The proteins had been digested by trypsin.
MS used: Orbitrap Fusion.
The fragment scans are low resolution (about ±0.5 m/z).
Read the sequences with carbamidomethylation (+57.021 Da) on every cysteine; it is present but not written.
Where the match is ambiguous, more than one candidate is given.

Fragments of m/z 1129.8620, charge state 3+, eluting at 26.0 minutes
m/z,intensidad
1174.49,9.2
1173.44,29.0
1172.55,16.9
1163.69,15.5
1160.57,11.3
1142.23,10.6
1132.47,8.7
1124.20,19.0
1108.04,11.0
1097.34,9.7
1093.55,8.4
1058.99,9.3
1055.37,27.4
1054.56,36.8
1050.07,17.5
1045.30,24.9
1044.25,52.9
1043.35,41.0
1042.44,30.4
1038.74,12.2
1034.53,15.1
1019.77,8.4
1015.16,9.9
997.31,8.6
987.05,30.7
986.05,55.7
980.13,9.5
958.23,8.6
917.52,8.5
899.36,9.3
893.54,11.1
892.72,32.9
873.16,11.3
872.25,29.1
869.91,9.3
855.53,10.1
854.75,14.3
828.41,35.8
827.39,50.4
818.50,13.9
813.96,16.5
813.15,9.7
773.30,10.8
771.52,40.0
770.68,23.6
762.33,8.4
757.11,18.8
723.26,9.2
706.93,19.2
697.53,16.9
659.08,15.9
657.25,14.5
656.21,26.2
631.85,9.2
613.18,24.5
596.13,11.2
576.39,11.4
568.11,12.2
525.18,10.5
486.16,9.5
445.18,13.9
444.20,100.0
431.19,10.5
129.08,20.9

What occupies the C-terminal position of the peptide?
It is arginine (R).

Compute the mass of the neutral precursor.
3386.564 Da = 3 × (m/z − 1.00728).

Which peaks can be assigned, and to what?
444.20 [y4], 986.05 [b17²⁺], 1044.25 [y10], 827.39 [b14²⁺], 1054.56 [y19-H2O²⁺], 892.72 [b15²⁺], 1042.44 [b18²⁺], 872.25 [y8], 1173.44 [y11], 656.21 [y6], 1045.30 [y10 13C], 1172.55 [b20²⁺], 697.53 [b12²⁺ or b7], 1163.69 [b20-H2O²⁺], 657.25 [y6 13C], 445.18 [y4 13C], 873.16 [y8 13C], 1108.04 [b19²⁺], 525.18 [b5-H2O], 631.85 [b11²⁺], 1174.49 [y11 13C], 997.31 [b9]

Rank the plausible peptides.
KLSTLGPHYHQMFIMGELMEGDSEPDPTAR
Estimated probability: 0.99
Not ruled out: none close

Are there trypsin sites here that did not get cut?
The sequence shows 1: after K1.

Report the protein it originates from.
Integrator complex subunit 5 (omd, Q9VFS6, Drosophila melanogaster), residues 958 to 987.